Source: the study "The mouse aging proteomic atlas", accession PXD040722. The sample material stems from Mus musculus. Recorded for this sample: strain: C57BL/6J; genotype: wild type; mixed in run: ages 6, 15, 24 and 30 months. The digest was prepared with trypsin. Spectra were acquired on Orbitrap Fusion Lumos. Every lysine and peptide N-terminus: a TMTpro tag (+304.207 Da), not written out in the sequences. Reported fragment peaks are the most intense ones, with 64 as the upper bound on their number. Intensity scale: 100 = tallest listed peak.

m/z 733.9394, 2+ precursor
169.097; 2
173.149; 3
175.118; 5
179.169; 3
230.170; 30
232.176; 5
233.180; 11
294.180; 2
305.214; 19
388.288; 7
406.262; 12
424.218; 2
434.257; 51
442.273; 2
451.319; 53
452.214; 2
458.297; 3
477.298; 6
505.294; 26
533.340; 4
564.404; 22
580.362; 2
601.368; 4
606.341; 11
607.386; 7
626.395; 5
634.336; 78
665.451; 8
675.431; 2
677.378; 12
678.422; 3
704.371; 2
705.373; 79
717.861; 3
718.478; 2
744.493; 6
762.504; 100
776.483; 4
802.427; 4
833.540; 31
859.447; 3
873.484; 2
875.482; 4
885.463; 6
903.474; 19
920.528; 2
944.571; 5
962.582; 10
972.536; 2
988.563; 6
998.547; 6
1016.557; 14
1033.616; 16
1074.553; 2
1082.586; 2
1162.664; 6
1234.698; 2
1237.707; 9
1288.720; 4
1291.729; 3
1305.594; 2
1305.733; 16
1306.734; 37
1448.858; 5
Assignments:
| m/z | ion |
|---|---|
| 169.097 | internal AP |
| 305.214 | cleaved tag |
| 406.262 | a1 |
| 434.257 | b1 |
| 451.319 | y1 |
| 477.298 | a2 |
| 505.294 | b2 |
| 564.404 | y2 |
| 606.341 | a3 |
| 634.336 | b3 |
| 665.451 | y3 |
| 677.378 | a4 |
| 705.373 | b4 |
| 744.493 | y4-H2O |
| 762.504 | y4 |
| 802.427 | b5 |
| 833.540 | y5 |
| 875.482 | a6 |
| 885.463 | b6-H2O |
| 903.474 | b6 |
| 944.571 | y6-H2O |
| 962.582 | y6 |
| 988.563 | a7 |
| 998.547 | b7-H2O |
| 1016.557 | b7 |
| 1033.616 | y7 |
Best hit: EAEAPTLK
Match confidence: confident
Modified residues: only the fixed ones; Monoisotopic mass: 1465.8637 Da; Precursor mass error: +0.3 ppm; Intensity explained: 74%; Bond coverage: 7 of 7; Source protein: Apoptotic chromatin condensation inducer in the nucleus (Acin1, Q9JIX8); Location: 297-304; Residues the ladder does not order: none